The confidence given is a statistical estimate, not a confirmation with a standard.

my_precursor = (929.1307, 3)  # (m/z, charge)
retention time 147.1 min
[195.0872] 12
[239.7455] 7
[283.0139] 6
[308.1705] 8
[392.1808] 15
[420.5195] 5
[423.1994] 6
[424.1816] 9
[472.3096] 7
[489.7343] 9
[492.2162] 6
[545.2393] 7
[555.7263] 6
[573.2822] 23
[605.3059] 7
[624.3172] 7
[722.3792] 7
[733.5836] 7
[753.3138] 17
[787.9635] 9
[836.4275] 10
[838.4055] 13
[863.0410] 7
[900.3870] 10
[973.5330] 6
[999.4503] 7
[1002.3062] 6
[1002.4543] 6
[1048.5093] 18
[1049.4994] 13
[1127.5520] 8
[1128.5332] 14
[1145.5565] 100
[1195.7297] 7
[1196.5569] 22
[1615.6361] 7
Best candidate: GHIDSISAGTGAEFALLPPDNASGNFVK, 90%
Mods: none; Matched intensity: 66%; Backbone bonds with an ion: 9 of 27; Protein: Multidrug resistance protein A (emrA, Q8KG63); Residues: 271-298; Species: Chlorobaculum tepidum; Precursor neutral mass: 2784.370 Da
Peak labels:
- y7, 722.3792
- y8, 836.4275
- y10, 1048.5093
- y11, 1145.5565
- y11^2, 573.2822
- b2, 195.0872
- b3, 308.1705
- b4, 423.1994
- b9, 838.4055
- b13, 1196.5569
- y11-18, 1127.5520
- y11-17, 1128.5332
- b5-18, 492.2162
- b6-18, 605.3059
- b11-18^2, 489.7343
- b12-18, 1049.4994
- internal PPDN, 424.1816

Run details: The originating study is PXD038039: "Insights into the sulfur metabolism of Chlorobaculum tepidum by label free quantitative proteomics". organism=Chlorobaculum tepidum TLS. Experimental condition: material: whole cell lysate; time: 40 hours post incubation. Digestion enzyme: trypsin. Ion dissociation was performed by HCD.